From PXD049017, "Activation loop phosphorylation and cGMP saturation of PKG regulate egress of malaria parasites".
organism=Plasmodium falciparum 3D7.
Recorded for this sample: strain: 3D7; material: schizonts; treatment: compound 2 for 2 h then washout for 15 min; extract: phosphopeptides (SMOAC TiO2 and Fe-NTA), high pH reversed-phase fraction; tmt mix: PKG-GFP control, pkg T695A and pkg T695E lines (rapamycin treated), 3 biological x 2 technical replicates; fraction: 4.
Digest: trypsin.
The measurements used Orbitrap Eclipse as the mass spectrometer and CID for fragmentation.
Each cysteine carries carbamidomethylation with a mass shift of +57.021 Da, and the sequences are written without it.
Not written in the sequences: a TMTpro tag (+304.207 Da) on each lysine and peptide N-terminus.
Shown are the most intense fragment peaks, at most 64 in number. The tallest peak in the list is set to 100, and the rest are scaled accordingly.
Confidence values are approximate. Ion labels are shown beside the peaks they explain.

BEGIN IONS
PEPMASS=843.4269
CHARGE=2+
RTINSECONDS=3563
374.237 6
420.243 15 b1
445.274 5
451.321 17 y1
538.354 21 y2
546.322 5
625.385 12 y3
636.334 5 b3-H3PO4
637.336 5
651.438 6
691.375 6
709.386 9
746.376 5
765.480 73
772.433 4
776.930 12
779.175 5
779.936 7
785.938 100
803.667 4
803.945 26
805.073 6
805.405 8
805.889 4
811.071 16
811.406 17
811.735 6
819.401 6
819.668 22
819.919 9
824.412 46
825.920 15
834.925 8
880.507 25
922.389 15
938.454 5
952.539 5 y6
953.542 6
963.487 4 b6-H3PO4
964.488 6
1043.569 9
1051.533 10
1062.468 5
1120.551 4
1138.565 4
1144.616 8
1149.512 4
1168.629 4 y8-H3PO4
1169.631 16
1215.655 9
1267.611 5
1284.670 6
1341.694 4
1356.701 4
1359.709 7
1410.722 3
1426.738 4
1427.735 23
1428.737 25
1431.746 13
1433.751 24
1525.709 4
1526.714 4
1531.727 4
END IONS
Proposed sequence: DFS(ph)NNVSSK (90%)
Intensity explained: 11%
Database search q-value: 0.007
Protein: Guanylate cyclase alpha (GCalpha, Q8IHY1)
Position in protein: 826-834
Protein's organism: Plasmodium falciparum
Precursor neutral mass: 1684.839 Da